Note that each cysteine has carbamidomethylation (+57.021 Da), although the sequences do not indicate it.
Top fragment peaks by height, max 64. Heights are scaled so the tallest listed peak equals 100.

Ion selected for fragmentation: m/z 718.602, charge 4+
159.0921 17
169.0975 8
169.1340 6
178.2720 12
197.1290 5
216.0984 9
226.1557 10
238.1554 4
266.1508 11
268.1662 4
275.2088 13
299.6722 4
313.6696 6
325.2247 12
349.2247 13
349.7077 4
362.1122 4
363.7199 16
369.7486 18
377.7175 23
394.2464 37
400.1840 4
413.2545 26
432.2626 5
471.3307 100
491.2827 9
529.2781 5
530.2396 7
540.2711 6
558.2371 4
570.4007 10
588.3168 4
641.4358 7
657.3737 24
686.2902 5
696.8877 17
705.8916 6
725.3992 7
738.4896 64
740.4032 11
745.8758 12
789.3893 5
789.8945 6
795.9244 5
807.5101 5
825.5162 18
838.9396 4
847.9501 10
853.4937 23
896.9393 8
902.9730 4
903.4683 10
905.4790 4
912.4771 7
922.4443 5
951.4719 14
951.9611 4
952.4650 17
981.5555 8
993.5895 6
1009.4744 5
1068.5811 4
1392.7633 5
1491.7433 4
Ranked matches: {"KPPAPPS[+79.9663]PVQSQSPSTNWS[+79.9663]PAVPVKK": "tentative, 45%", "KPPAPPS[+79.9663]PVQSQSPS[+79.9663]TNWSPAVPVKK": "speculative, 35%", "KPPAPPS[+79.9663]PVQSQSPST[+79.9663]NWSPAVPVKK": "speculative, 20%"}
The doubt is over which residue is modified.
Measured neutral mass: 2870.379 Da
Peak assignments, taking the likeliest candidate: y2 (275.2088); y4 (471.3307); y5 (570.4007); y6 (641.4358); y7 (738.4896); y7^2+ (369.7486); y13^2+ (745.8758); y14^2+ (789.3893); y16^2+ (896.9393); b2 (226.1557); b4 (394.2464); b9 (951.4719); b10^2+ (540.2711); y8-98 (807.5101); y9-98 (993.5895); y13-98 (1392.7633); y13-98^2+ (696.8877); y14-98^2+ (740.4032); y16-98^2+ (847.9501); y17-18^2+ (951.9611); b7-98 (657.3737); b8-98^2+ (377.7175); b9-98 (853.4937); b10-98 (981.5555); b11-98 (1068.5811); internal-PA (169.0975); internal-PV-28 (169.1340); internal-PV (197.1290); internal-QS (216.0984); internal-PPA (266.1508); internal-PAV (268.1662); internal-PVK (325.2247); internal-PPS[+79.9663] (362.1122); internal-SQSP (400.1840); internal-PPS[+79.9663]PV (558.2371); internal-PPS[+79.9663]PVQ (686.2902); imm. W (159.0921); y14^2+ isotope (789.8945); b9 isotope (952.4650)

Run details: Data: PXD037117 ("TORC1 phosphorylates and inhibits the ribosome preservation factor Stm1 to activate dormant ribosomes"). Species in the dataset: Saccharomyces cerevisiae and Homo sapiens. Sample details: extract: phosphopeptides (Fe(III)-IMAC enrichment). Recorded on Orbitrap Fusion Lumos.